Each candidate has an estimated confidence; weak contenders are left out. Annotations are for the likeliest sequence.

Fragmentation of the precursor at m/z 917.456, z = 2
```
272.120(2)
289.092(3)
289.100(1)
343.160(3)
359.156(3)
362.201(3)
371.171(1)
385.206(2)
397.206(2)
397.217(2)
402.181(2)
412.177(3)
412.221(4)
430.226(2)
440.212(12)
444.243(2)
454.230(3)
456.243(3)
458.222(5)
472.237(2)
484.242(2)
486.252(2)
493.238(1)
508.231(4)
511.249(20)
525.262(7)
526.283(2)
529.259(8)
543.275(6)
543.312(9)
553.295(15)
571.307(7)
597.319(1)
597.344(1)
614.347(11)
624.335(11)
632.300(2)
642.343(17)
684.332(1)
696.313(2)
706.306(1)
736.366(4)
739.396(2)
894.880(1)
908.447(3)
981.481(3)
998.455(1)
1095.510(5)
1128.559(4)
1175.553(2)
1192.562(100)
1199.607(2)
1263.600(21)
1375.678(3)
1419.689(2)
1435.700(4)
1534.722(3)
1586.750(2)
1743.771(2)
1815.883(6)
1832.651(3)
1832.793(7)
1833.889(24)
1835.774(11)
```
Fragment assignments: int(DNI) at 343.160, int(SVDG) at 359.156, y3 at 362.201, b4-H2O at 397.206, a5 at 444.243, b5-H2O at 454.230, b5 at 472.237, a6 at 543.312, b6-H2O at 553.295, b6 at 571.307, a7 at 614.347, b7-H2O at 624.335, y11++ at 632.300, b7 at 642.343, int(PPFDNI) at 684.332, y6 at 736.366, b8 at 739.396, prec-H2O++ at 908.447, y8 at 998.455, y9 at 1095.510, y10-CH4SO at 1128.559, y10 at 1192.562, y11-CH4SO at 1199.607, y11 at 1263.600, y13 at 1419.689, y14 at 1534.722, prec at 1833.889
Candidates, best first:
1. ISVDGVAPPFDNIM[Oxidation]SQK, confident
PTMs: oxidation on M14 | Formula: C80H128N20O27S | Explained intensity: 64% | Precursor neutral mass: 1832.897 Da | Residues whose order the peaks leave open: I1-V3, F10-D11, N12-M14, S15-K17

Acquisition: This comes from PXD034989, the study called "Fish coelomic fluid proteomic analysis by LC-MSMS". Protease for the digest: trypsin. The mass spectrometer was timsTOF Pro.